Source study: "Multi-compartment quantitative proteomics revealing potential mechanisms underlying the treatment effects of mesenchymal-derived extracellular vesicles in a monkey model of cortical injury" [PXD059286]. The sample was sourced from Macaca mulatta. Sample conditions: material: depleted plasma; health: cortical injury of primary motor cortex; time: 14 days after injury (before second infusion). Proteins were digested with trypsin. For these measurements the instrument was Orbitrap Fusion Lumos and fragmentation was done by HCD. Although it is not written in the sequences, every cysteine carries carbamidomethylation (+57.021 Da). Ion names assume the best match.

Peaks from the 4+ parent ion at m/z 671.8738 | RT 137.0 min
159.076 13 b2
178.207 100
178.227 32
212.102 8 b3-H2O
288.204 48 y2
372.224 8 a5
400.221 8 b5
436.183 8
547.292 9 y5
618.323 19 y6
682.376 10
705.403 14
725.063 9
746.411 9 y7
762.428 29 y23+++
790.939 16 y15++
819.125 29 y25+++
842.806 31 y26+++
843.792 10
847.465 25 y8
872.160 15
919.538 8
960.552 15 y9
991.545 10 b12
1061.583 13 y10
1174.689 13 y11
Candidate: ASAGLLGAHAAAITAYALTLTKASGDLR [0.90]
Modified residues: none
Elemental formula: C118H198N34O37
Monoisotopic mass: 2683.4657 Da
Precursor mass error: +0.1 ppm
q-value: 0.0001